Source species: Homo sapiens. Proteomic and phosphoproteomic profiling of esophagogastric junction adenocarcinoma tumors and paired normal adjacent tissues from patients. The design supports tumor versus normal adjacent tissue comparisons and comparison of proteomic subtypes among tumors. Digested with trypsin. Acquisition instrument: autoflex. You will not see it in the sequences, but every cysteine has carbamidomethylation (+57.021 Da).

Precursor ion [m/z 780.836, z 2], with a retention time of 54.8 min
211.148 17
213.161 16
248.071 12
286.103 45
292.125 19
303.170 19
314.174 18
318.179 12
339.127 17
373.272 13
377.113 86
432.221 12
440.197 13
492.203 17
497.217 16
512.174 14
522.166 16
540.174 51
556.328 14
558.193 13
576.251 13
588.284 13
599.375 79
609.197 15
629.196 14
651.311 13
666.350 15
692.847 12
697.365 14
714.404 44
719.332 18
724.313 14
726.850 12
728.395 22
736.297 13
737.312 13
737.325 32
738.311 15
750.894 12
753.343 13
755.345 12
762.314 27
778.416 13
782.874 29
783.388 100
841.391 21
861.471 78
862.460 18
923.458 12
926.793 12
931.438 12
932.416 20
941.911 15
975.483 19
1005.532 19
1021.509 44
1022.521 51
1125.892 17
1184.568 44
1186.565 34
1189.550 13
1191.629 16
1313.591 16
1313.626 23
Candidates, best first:
* SCEYCFDEPLLK (almost certain)
Modified residues: only the fixed ones
Chemical formula: C68H101N15O23S2
Calculated monoisotopic mass: 1559.6636 Da
Intensity explained: 37%
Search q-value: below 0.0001
Protein's organism: Homo sapiens
Observed mass: 1559.657 Da
Order taken from the database: E8-K12
Fragment ions: 248.071 is b2, 377.113 is b3, 522.166 is b4-18, 540.174 is b4, 599.375 is y5, 714.404 is y6, 737.325 is y11^2, 861.471 is y7, 1021.509 is y8, 1022.521 is y8+i, 1184.568 is y9, 1313.591 is y10